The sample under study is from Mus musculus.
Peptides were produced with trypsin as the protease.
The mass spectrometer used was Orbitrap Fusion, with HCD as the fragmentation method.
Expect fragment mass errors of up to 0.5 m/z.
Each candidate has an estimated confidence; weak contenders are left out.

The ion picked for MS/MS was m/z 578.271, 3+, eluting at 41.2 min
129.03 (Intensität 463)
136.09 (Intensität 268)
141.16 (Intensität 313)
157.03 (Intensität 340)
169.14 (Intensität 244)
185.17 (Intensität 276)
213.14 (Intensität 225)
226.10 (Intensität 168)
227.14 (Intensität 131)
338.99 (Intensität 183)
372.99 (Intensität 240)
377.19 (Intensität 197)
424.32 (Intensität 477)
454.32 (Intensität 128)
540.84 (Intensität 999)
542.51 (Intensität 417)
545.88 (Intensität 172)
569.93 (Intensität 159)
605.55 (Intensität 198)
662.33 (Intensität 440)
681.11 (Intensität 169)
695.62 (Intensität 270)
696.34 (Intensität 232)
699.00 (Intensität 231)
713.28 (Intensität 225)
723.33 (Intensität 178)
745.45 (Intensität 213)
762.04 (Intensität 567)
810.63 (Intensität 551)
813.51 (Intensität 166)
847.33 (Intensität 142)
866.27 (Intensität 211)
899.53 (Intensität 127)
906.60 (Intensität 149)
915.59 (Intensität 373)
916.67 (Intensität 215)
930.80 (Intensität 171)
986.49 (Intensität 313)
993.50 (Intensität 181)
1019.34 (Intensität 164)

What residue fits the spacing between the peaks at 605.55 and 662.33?
A difference of 56.78 is observed; it matches glycine (G), residue mass 57.02.

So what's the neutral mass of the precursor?
1731.791 Da, which is the difference m/z − 1.00728 multiplied by 3.

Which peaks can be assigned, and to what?
- 157.03: y1-H2O
- 377.19: y3
- 424.32: y8²⁺
- 454.32: b4
- 540.84: y15³⁺
- 605.55: y5
- 662.33: y6
- 696.34: b6-H2O
- 762.04: y14²⁺
- 810.63: y15²⁺
- 847.33: y8
- 1019.34: y10

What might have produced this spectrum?
LPDQEMGDGKGLDMAR
Match probability: 0.99

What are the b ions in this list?
b4.

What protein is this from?
Brefeldin A-inhibited guanine nucleotide-exchange protein 2 (Arfgef2, A2A5R2), residues 603 to 618.

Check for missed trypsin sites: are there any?
Number missed: 1, directly after K10.